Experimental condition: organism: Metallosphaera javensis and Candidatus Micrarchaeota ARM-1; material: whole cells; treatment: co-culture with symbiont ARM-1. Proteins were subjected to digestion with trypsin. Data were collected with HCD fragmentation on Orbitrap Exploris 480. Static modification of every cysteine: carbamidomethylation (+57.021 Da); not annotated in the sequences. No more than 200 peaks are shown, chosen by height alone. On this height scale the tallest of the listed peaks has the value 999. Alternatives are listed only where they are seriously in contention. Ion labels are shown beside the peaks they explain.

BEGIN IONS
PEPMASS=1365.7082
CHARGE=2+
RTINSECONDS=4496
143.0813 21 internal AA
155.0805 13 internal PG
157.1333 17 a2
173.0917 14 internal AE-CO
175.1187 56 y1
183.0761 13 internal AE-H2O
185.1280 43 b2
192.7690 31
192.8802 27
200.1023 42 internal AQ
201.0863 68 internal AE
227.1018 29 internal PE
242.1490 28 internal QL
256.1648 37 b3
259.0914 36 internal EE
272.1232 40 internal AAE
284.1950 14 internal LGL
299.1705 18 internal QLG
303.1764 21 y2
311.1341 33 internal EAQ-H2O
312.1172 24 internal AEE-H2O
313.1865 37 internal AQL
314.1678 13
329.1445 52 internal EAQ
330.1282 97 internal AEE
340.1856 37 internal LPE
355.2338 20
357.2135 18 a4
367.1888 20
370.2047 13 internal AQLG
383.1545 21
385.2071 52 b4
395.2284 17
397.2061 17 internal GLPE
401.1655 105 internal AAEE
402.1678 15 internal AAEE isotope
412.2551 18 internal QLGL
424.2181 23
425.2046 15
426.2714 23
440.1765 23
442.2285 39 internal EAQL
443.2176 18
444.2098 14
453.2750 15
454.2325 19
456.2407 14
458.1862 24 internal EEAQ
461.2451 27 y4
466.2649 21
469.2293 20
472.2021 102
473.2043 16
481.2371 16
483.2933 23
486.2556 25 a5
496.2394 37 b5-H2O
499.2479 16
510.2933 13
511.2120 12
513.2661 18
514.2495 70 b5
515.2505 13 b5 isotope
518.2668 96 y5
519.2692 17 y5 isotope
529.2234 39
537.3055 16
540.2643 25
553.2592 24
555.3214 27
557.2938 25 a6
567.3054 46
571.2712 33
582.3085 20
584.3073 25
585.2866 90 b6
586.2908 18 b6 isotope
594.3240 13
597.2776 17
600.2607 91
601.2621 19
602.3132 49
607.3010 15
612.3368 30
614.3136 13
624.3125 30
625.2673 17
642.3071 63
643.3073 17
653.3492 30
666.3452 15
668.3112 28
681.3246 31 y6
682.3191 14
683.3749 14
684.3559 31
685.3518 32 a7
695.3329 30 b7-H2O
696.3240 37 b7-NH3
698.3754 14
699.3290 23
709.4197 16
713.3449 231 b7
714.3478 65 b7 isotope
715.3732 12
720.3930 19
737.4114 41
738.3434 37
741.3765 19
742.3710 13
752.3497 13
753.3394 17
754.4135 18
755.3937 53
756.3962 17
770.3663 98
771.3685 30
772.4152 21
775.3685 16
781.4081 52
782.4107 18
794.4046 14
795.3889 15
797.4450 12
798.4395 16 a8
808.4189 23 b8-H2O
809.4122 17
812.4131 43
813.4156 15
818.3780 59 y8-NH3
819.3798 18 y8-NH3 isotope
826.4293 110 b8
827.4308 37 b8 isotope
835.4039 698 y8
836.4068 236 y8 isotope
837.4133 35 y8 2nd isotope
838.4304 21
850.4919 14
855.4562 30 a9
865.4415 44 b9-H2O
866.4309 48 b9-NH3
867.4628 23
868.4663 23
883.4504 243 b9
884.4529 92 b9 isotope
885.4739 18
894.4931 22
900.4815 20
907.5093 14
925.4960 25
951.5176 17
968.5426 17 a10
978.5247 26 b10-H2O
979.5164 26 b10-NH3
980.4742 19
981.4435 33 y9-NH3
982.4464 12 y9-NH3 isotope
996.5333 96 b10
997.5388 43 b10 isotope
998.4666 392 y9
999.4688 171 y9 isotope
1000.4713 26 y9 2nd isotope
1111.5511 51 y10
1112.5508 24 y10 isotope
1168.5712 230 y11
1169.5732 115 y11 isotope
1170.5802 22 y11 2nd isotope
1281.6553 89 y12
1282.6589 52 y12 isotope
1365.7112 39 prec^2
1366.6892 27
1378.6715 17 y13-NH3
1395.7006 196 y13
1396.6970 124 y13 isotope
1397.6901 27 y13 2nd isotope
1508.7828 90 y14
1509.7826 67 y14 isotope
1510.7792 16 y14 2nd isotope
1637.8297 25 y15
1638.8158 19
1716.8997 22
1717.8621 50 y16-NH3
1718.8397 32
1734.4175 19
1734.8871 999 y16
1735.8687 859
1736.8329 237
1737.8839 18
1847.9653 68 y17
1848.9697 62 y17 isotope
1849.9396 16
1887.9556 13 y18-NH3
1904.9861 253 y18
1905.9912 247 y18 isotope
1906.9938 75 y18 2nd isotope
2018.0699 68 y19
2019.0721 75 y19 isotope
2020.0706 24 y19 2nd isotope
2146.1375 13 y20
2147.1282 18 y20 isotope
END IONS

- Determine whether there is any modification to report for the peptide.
  No, there is none to report.

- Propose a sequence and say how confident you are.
  IAAEEAQLGLPEINLGIYPGYGGTQR
Confidence: 99%

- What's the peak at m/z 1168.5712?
  You are looking at y11 at m/z 1168.5712, which corresponds to the last 11 residues (GIYPGYGGTQR), charge 1+.